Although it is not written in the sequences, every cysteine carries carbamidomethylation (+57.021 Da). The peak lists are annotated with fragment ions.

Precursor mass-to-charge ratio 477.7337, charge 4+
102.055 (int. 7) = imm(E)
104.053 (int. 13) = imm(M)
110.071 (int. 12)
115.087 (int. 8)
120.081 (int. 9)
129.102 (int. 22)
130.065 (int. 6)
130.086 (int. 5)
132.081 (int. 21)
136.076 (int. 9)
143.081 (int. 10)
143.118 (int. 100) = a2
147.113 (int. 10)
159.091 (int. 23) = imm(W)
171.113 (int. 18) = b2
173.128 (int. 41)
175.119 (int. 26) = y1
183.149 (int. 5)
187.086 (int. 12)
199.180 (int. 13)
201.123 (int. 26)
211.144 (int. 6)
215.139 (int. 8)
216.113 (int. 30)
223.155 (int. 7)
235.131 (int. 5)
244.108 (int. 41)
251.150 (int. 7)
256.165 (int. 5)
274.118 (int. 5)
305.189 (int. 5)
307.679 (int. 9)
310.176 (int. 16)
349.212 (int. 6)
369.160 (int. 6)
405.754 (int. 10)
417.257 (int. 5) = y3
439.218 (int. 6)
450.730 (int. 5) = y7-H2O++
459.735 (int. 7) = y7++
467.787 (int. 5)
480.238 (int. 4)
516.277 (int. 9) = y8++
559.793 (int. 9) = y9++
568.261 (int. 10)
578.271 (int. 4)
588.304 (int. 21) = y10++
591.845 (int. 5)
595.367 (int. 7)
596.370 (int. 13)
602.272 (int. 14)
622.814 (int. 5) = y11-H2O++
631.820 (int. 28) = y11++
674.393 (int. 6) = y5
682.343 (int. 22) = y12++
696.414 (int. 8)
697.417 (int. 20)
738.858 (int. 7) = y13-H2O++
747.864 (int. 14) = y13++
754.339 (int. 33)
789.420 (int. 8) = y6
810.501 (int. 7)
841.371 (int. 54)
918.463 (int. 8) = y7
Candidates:
1. GIGWMTSGSLEDEKNKR (0.90)
Calculated monoisotopic mass: 1906.9207 Da | Error: -7.9 ppm | Cleavages seen: 12 of 16 | Species: Homo sapiens | Precursor neutral mass: 1906.906 Da | Order not shown by the fragments: G1-I2, G3-W4, E13-K14, N15-K16

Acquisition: Sample from Homo sapiens. The protein sample was treated with trypsin for digestion. The peptide ions were fragmented by HCD.